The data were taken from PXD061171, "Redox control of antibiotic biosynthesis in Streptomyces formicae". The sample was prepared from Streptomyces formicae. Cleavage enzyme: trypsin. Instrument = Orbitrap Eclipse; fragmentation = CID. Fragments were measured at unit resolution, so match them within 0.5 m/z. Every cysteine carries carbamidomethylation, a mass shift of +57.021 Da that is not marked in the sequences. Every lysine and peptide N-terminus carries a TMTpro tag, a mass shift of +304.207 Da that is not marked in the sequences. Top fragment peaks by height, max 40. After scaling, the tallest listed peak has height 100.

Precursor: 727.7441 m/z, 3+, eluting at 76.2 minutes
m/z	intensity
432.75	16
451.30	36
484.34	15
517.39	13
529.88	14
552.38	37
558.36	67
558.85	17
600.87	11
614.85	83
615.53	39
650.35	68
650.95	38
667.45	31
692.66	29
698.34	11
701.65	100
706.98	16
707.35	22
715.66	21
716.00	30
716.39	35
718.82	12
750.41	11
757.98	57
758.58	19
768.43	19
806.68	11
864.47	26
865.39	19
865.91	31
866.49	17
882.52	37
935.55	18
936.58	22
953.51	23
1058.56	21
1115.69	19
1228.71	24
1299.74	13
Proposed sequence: LVGPNCLGIANTDTK
Confidence: 99%
PTMs: only the fixed ones
Monoisotopic mass: 2180.2120 Da
Mass error: -0.7 ppm
Matched intensity: 61%
Backbone bonds with an ion: 9 of 14
Protein's organism: Streptomyces formicae
Measured neutral mass: 2180.210 Da
Order not shown by the fragments: L1-V2, G3-L7
What each peak is: b9++ (614.85), b10++ (650.35), b8++ (558.36), b12++ (757.98), y5+ (882.52), y2+ (552.38), y1+ (451.30), y3+ (667.45), b14++ (865.91), y5-H2O+ (864.47), b9+ (1228.71), y6+ (953.51), b11++ (707.35), y6-NH3+ (936.58), b7+ (1058.56), y4+ (768.43), b8+ (1115.69), y6-H2O+ (935.55), b7++ (529.88), b10+ (1299.74), b2+ (517.39), b13-H2O++ (806.68), y4-H2O+ (750.41)